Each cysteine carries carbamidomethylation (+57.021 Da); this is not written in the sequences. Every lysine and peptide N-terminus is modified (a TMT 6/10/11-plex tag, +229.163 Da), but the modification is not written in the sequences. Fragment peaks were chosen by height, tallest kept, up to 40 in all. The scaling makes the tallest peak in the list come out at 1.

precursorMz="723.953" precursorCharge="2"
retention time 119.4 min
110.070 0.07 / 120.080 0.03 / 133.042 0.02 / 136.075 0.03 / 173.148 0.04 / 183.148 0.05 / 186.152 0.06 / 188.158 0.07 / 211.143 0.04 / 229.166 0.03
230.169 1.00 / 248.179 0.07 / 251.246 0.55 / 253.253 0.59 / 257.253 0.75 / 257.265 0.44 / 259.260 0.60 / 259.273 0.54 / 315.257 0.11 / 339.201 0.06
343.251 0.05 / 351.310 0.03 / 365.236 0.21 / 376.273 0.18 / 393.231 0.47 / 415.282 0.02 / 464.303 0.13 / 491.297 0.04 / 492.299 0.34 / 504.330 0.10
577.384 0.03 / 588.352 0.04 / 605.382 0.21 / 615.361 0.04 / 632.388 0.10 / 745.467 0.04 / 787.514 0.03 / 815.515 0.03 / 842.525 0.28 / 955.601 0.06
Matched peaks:
136.075 → imm Y
230.169 → intact tag
339.201 → internal PLQ
365.236 → a1
376.273 → y1
393.231 → b1
464.303 → a2
492.299 → b2
504.330 → y2
577.384 → a3
605.382 → b3
615.361 → y3-NH3
632.388 → y3
745.467 → y4
815.515 → b5
842.525 → y5
955.601 → y6
Candidates:
* YVLPLQQK - high
Modifications: only the fixed ones
Chemical formula: C63[13C]8H117N13[15N]2O16
Calculated monoisotopic mass: 1445.9012 Da
Share of listed intensity explained: 44%
Bond coverage: 7 of 7
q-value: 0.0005
Protein: procollagen-lysine 5-dioxygenase (MGAL_10B048243, A0A8B6E669)
Residues the ladder does not order: none

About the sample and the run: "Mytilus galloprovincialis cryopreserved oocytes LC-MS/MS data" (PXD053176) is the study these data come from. Source organism: Mytilus galloprovincialis. Recorded for this sample: material: oocytes; multiplexed conditions: seawater control, DMSO 1.5 M, ethylene glycol 1.5 M, each cryoprotectant with flash freezing or monitored slow freezing; fraction: 7. Enzymatic digestion was performed using trypsin. Spectra were acquired on LTQ Orbitrap Elite.